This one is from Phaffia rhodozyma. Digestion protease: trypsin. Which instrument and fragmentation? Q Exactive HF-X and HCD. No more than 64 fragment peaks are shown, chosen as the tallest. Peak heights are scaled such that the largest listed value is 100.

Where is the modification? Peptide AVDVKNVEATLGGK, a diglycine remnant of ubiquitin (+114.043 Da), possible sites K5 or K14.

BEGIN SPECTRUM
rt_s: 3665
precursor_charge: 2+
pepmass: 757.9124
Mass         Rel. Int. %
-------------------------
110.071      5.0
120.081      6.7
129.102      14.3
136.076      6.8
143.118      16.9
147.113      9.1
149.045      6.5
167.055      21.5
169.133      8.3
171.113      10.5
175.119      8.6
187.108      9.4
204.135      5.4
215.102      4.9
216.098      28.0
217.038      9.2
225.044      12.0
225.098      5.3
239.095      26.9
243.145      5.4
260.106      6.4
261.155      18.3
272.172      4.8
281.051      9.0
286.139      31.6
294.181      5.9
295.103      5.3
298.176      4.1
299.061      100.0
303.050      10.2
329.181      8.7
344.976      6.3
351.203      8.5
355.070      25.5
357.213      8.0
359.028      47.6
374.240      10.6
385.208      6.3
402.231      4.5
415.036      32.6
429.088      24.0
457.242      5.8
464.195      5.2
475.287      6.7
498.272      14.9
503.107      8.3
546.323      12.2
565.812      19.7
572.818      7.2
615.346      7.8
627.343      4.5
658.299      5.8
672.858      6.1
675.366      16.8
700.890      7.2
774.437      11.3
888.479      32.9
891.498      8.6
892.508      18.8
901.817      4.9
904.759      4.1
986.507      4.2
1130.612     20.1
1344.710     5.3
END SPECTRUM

The modified residue is K5: AVDVK(+114.04)NVEATLGGK. Ion evidence (y6 at 546.323, y7 at 675.366 and y8 at 774.437) fits K5, not K14.

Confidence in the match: 99%
What each peak is: 129.102 [y1-H2O]; 143.118 [a2]; 147.113 [y1]; 171.113 [b2]; 187.108 [y2-NH3]; 204.135 [y2]; 243.145 [y3-H2O]; 261.155 [y3]; 286.139 [b3]; 329.181 [y7-H2O++]; 357.213 [y4-NH3]; 374.240 [y4]; 385.208 [b4]; 457.242 [internal DVK(+114.04)]; 475.287 [y5]; 546.323 [y6]; 565.812 [y10++]; 615.346 [y11++]; 627.343 [b5]; 672.858 [y12++]; 675.366 [y7]; 774.437 [y8]; 888.479 [y9]; 1130.612 [y10]; 1344.710 [y12]